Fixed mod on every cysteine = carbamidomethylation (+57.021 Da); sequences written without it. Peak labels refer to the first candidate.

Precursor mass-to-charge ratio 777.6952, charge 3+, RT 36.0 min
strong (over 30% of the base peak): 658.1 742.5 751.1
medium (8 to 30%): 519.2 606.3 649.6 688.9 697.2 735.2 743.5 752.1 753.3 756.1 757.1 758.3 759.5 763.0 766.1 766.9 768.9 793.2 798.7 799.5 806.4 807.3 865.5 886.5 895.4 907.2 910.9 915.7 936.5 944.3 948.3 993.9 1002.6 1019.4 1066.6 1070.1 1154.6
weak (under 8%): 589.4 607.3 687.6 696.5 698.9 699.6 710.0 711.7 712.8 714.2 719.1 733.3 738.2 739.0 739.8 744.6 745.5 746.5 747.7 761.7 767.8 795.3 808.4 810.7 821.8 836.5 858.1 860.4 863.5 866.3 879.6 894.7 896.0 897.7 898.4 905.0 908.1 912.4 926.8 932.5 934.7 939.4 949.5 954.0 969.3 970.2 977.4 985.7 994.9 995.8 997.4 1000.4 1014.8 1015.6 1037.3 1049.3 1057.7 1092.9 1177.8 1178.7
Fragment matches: y4+ = 519.2 | y5+ = 606.3 | y6+ = 735.2 | y7+ = 806.4 | y10+ = 1154.6 | y13++ = 763.0 | y17++ = 948.3 | b7+ = 807.3 | b8+ = 936.5 | b16++ = 907.2 | b19-H2O++ = 1070.1 | b7+ isotope = 808.4
Potential peptides:
#1 YLCADALEQLGYQAESGTWR [probable, 90%]
Molecular formula: C102H151N27O34S
Calculated monoisotopic mass: 2330.0637 Da
Intensity explained: 15%
Observed mass: 2330.064 Da
Order not fixed by the main ion series: Y1-C3, A4-L7, Q9-L10, G11-Q13, G17-R20

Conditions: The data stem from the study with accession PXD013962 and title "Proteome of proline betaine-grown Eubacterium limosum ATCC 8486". The analysed material came from Eubacterium limosum. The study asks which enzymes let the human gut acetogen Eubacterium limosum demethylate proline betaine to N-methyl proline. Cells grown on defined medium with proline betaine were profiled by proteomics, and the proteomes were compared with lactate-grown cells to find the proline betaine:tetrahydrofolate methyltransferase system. Sample details: strain: ATCC 8486; material: cells; medium: defined medium with 50 mM proline betaine; treatment: growth substrate proline betaine. Digestion was done with trypsin. MS used: Orbitrap Fusion. The fragment scans are low resolution (about ±0.5 m/z).